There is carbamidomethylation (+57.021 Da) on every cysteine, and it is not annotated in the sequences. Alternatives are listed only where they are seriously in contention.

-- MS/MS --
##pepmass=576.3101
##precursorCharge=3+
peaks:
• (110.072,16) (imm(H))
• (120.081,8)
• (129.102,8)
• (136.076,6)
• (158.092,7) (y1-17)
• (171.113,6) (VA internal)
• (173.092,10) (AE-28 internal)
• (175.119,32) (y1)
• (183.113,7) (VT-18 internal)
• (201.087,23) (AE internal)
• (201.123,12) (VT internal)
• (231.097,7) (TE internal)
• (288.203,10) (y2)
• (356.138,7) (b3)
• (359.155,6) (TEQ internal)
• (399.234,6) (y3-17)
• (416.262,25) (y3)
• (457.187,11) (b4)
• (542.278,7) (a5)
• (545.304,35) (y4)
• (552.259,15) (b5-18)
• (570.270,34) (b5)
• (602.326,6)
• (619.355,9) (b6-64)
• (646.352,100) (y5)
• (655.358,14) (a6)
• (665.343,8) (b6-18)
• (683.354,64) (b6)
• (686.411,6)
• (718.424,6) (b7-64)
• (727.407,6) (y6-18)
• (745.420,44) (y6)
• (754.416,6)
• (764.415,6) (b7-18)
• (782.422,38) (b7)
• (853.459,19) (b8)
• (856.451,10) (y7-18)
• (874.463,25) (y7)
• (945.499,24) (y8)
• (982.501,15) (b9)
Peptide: M(ox)AHTLLVAEVTEQLR
Est. probability: 0.99
Modifications: oxidation on M1 | Theoretical neutral mass: 1725.9084 Da | Precursor mass error: +0.1 ppm | Share of listed intensity explained: 94% | Bonds covered: 12 of 14 | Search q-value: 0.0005 | Stretches of unproven order: M1-H3

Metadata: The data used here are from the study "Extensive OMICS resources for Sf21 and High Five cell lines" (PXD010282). Species listed for the study: Spodoptera frugiperda and Trichoplusia ni. Sample details: strain: Sf21; material: cells; extract: tryptic peptides, high pH reversed-phase prefractionated; method: MaxQuant Andromeda peak list, HCD FTMS. Proteins were subjected to digestion with trypsin. Fragment m/z values are singly charged equivalents where a charge could be assigned, and as recorded otherwise.